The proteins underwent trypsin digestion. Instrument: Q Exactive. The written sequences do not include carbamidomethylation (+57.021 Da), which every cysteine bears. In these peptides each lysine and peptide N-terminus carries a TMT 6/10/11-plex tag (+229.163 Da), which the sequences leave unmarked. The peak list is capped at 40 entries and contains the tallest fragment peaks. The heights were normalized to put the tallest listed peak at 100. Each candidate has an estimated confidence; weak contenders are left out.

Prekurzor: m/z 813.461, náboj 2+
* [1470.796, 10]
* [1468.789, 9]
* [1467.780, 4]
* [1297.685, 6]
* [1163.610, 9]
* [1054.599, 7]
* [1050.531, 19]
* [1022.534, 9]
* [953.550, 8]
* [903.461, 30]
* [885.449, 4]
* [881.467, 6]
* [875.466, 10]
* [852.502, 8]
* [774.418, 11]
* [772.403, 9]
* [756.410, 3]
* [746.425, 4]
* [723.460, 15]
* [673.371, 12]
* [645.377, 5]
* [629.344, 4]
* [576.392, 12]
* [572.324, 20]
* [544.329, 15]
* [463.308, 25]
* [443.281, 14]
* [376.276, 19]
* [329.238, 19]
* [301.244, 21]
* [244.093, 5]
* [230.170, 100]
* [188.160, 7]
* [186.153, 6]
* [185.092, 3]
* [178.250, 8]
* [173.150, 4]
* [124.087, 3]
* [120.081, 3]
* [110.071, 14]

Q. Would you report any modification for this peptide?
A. No reportable modification.

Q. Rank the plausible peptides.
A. VNETTEFLSK
Probability: 0.99

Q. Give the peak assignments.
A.
  120.081 immonium F
  230.170 cleaved tag
  244.093 int NE
  301.244 a1
  329.238 b1
  376.276 y1
  443.281 b2
  463.308 y2
  544.329 a3
  572.324 b3
  576.392 y3
  645.377 a4
  673.371 b4
  723.460 y4
  746.425 a5
  756.410 b5-H2O
  774.418 b5
  852.502 y5
  875.466 a6
  885.449 b6-H2O
  903.461 b6
  953.550 y6
  1022.534 a7
  1050.531 b7
  1054.599 y7
  1163.610 b8
  1297.685 y9

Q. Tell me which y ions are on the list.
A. y1, y2, y3, y4, y5, y6, y7 and y9.

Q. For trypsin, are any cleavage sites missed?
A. Zero missed sites.

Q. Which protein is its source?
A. Protein mono-ADP-ribosyltransferase PARP4 (PARP4, Q9UKK3), residues 420 to 429.